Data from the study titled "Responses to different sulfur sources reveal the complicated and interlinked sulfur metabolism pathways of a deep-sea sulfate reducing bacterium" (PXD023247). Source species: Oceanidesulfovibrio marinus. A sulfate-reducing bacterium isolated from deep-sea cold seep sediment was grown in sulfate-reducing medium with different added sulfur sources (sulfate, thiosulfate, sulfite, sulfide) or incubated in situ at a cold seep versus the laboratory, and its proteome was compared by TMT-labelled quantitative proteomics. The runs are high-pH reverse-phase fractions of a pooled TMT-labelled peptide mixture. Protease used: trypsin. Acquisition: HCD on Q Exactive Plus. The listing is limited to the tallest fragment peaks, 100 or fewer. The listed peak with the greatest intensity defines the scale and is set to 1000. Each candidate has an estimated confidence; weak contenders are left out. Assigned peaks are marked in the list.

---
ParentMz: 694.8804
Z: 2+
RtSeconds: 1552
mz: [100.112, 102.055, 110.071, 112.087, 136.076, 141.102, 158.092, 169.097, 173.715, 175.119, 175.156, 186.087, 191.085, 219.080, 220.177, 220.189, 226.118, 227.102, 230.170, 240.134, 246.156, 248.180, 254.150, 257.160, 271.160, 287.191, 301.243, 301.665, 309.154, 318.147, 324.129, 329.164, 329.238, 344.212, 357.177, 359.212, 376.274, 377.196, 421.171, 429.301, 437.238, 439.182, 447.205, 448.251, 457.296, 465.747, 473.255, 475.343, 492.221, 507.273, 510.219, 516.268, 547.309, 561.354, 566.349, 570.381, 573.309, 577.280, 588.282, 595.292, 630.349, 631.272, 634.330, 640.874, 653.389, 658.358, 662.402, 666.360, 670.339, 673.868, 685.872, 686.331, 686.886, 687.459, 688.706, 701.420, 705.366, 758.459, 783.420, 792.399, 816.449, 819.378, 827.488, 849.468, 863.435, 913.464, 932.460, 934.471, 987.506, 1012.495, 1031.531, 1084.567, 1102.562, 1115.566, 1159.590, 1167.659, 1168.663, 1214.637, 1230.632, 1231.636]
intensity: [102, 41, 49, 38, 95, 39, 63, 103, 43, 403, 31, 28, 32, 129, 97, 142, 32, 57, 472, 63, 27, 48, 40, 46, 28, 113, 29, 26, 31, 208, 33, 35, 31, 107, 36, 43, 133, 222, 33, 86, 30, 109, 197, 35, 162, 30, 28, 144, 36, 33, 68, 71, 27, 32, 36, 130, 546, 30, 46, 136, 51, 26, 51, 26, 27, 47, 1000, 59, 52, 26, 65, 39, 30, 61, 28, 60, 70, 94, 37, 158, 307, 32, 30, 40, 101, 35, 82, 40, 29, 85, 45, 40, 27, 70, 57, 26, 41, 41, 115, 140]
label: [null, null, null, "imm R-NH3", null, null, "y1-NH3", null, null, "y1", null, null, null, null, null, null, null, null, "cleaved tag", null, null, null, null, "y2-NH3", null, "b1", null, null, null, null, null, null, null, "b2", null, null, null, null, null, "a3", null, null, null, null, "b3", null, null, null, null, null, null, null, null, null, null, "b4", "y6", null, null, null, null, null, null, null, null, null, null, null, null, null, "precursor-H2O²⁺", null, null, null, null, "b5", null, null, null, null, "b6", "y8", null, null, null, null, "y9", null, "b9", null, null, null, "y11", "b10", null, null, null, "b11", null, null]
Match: (tmt)-GGIIMDGGGQVR
Chance of being right: 99%
Formula: C55[13C]4H102N17[15N]O18S
Calculated mass: 1387.7445 Da
Error: +1.3 ppm
Bonds covered: 9 of 11
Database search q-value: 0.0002
Precursor neutral mass: 1387.746 Da